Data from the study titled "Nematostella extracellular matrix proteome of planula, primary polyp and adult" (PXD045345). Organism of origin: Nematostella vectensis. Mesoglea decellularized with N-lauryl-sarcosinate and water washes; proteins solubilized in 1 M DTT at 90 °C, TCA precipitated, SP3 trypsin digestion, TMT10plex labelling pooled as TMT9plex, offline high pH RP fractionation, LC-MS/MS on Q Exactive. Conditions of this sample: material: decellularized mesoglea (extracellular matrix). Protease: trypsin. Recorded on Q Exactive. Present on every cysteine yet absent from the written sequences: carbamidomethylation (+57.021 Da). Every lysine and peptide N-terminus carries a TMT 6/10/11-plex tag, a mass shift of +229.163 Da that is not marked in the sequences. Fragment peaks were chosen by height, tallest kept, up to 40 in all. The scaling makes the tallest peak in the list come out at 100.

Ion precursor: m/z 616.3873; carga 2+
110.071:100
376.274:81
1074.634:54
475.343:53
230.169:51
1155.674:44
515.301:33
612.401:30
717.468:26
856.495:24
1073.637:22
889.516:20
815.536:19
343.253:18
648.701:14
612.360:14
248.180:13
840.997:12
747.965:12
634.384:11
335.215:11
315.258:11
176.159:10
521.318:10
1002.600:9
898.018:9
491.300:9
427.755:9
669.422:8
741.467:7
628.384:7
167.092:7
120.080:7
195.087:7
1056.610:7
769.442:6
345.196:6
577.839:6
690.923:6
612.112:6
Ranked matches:
1. LGDLLDK (fairly high)
2. IGDLIDK (very low)
These differ only by I and L, which have the same mass.
Modified residues: only the fixed ones | Chemical formula: C50[13C]8H100N10[15N]2O16 | Precursor mass error: +0.9 ppm | Share of listed intensity explained: 36% | Neutral mass: 1230.760 Da
Annotation for the first candidate:
m/z 376.274: y1+ +K
m/z 491.300: y2+ +D
m/z 717.468: y4+ +LL
m/z 889.516: y6+ +GD
m/z 343.253: b1+ +L
m/z 515.301: b3+ +GD
m/z 628.384: b4+ +L
m/z 741.467: b5+ +L
m/z 856.495: b6+ +D
m/z 315.258: a1+
m/z 230.169: cleaved tag